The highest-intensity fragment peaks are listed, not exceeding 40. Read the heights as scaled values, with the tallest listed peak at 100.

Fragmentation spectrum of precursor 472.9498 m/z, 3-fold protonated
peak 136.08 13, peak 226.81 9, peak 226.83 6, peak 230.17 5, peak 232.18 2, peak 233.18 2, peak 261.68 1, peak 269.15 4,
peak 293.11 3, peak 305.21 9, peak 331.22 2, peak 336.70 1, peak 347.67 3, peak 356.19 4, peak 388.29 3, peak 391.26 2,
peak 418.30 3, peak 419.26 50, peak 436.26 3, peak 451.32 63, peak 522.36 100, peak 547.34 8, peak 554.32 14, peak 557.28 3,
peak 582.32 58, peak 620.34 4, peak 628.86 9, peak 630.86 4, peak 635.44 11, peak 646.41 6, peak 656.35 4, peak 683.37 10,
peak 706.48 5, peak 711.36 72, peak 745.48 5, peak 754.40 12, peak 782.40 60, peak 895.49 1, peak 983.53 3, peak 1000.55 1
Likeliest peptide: [TMTpro]-NYEAIAK[TMTpro]
Reliability: 0.98
Chemical formula: C52[13C]14H107N11[15N]4O18
Precursor mass error: +0.4 ppm
Matched intensity: 84%
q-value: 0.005
From protein: RNA polymerase sigma-54 factor (rpoN, Q6MPK9)
Protein positions: 230-236
Organism: Bdellovibrio bacteriovorus
Precursor neutral mass: 1415.828 Da
Stretches of unproven order: none
Annotation:
immonium Y: 136.08
y2++: 261.68
internal YE: 293.11
intact tag: 305.21
a1: 391.26
b1: 419.26
y1: 451.32
y2: 522.36
a2: 554.32
b2: 582.32
y3: 635.44
a3: 683.37
y4: 706.48
b3: 711.36
a4: 754.40
b4: 782.40
b5: 895.49

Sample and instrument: Sample source (organism): Bdellovibrio bacteriovorus HD100. The sample: strain: HD100 and K-12 MG1655; material: cell pellet; genotype: wild type; medium: Ca/HEPES buffer. enzyme=trypsin. MS/MS acquired on Orbitrap Fusion Lumos.